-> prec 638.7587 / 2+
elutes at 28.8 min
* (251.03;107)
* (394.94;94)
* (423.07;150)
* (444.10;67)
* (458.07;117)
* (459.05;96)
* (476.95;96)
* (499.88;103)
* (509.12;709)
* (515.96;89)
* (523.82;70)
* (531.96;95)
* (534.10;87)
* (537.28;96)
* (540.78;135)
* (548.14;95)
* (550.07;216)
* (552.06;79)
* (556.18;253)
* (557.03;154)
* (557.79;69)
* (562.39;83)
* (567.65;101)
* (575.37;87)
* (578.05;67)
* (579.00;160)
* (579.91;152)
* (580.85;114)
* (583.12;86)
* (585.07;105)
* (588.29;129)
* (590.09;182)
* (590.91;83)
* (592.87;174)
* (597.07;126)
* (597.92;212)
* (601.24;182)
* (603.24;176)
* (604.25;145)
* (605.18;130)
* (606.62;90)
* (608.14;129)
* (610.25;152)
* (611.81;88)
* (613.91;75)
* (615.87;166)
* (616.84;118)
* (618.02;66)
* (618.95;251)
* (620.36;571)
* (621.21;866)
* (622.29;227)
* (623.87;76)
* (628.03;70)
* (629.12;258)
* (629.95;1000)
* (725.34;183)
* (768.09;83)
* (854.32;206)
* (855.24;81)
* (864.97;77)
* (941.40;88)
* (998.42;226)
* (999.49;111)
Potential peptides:
1. DYGSEDTNGYR 0.99
PTMs: none
Formula: C52H73N15O23
Precursor mass error: +1.9 ppm
Explained intensity: 31%
Backbone bonds with an ion: 6 of 10
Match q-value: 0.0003
Neutral mass: 1275.503 Da
Residues whose order the peaks leave open: D1-Y2, N8-R11
Peaks accounted for: y4 509.12; y5 610.25; y6 725.34; y7 854.32; y8 941.40; y9 998.42; y9^2+ 499.88; b4 423.07; b5 552.06; b5-H2O 534.10; a2 251.03; precursor-H2O^2+ 629.95; y7 iso1 855.24; y9 iso1 999.49

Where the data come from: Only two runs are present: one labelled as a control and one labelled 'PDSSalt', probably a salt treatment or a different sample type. Proteolysis was carried out with trypsin. MS/MS fragmentation: CID. Expect fragment mass errors of up to 0.5 m/z.